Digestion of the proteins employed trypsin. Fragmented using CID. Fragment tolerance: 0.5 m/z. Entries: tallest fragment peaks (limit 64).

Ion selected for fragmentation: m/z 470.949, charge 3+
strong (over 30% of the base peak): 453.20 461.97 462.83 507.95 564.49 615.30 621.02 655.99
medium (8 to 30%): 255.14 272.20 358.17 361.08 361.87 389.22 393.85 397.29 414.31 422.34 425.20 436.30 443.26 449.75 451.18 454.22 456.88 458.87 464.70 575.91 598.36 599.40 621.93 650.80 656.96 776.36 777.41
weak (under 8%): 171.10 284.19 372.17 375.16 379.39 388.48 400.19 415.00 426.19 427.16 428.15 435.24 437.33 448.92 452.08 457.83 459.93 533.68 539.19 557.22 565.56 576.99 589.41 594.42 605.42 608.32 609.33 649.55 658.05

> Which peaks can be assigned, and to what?
y5 = 557.22 | y7^2 +TK = 393.85 | y8^2 +D = 451.18 | y9^2 +L = 507.95 | y10^2 +L = 564.49 | y11^2 +L = 621.02 | b2 +VA = 171.10 | b3 +L = 284.19 | b4 +L = 397.29

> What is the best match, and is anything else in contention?
VALLLDTKGPEVR (prob. 99%)

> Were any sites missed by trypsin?
1, on the C-terminal side of K8.

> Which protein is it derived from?
Pyruvate kinase (CHLRE_03g144847v5, A0A2K3DV78), residues 1361 to 1373.

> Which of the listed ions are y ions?
y5, y7, y8, y9, y10 and y11.